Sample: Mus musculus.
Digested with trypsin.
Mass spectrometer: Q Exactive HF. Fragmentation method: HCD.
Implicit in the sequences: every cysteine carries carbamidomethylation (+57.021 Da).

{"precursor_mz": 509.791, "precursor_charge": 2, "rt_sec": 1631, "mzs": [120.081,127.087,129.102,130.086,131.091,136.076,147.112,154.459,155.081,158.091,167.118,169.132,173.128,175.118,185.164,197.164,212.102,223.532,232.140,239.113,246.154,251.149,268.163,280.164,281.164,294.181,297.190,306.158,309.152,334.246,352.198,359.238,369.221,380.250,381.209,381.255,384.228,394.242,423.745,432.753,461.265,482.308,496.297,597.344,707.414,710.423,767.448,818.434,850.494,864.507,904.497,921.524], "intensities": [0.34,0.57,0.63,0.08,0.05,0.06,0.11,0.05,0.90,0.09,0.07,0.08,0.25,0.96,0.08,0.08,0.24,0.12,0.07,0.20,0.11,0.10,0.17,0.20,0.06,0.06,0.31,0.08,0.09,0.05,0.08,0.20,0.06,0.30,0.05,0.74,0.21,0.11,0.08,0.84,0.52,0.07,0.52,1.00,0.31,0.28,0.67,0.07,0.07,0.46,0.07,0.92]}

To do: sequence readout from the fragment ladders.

Precursor record: m/z 509.791 | charge 2+ | neutral mass 1017.567 Da.

y series from the C-terminal end, starting value H2O + H+ (19.018):
y1 175.118: +156.100 = R
y2 246.154: +71.036 = A
y3 359.238: +113.084 = L/I
y4 496.297: +137.059 = H
y5 597.344: +101.047 = T
y6 710.423: +113.079 = L/I
y7 767.448: +57.025 = G
y8 864.507: +97.059 = P
y9 921.524: +57.017 = G
How far from the last y ion to MH+? 97.05 = P

b series from the N-terminal end, starting value H+ (1.007):
b2 155.081: +154.074 = a gap that could be G + P
b4 309.152: +154.071 = a gap that could be G + P

Spectrum assigned to PGPGLTHLAR (calc. 1017.572 Da). The masses do not tell L from I, so that choice is not read from the ladders.

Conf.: firm, 99%
What each peak is:
175.118 → y1
246.154 → y2
359.238 → y3
496.297 → y4
597.344 → y5
710.423 → y6
767.448 → y7
384.228 → y7^2+
864.507 → y8
432.753 → y8^2+
921.524 → y9
461.265 → y9^2+
155.081 → b2
309.152 → b4
158.091 → y1-NH3
423.745 → y8-H2O^2+
904.497 → y9-NH3
127.087 → a2
212.102 → int. GPG
239.113 → int. TH
251.149 → int. HL
268.163 → int. PGL
352.198 → int. LTH